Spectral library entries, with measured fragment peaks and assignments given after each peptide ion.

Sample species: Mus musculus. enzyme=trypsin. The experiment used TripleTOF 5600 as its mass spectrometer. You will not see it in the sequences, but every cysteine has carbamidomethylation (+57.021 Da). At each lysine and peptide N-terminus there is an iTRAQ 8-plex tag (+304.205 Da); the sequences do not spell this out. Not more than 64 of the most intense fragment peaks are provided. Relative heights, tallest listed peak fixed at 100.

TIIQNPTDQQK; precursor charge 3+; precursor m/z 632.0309
101.071,5(Imm-Q)  141.092,5  141.102,6  143.102,15
145.098,6  145.111,7  147.107,8  158.079,4
160.087,38  162.094,6  171.113,13(int(PT-CO))  181.060,6
181.097,6(int(PT-H2O))  195.076,6  199.107,7(int(PT))  201.181,38
203.184,10  219.193,24  221.195,6  226.082,10
227.066,4  233.130,5  243.108,7(int(QN))  244.092,9(int(DQ))
296.123,10(int(PTD-H2O))  305.210,10(tag ion)  314.133,6(int(PTD))  344.163,7
355.125,5  362.234,21  388.247,50  406.258,71(b1+)
442.194,7  451.316,46(y1+)  459.214,4  472.219,4
473.339,9  475.318,8  491.347,20(a2+)  501.331,32(b2-H2O+)
518.341,8  519.341,100(b2+)  561.362,4(y2-H2O+)  562.348,19(y2-NH3+)
579.370,15(y2+)  604.433,14(a3+)  614.416,5(b3-H2O+)  649.456,7
689.424,8(y3-H2O+)  690.406,19(y3-NH3+)  707.429,14(y3+)  732.490,6(a4+)
760.483,40(b4+)  804.446,4(y4-H2O+)  822.457,19(y4+)  829.506,5
846.530,6(a5+)  874.524,49(b5+)  874.557,5  923.512,7(y5+)
1002.552,7(y6-H2O+)  1020.557,17  1020.562,6(y6+)  1134.600,4(y7+)
Est. probability: 99%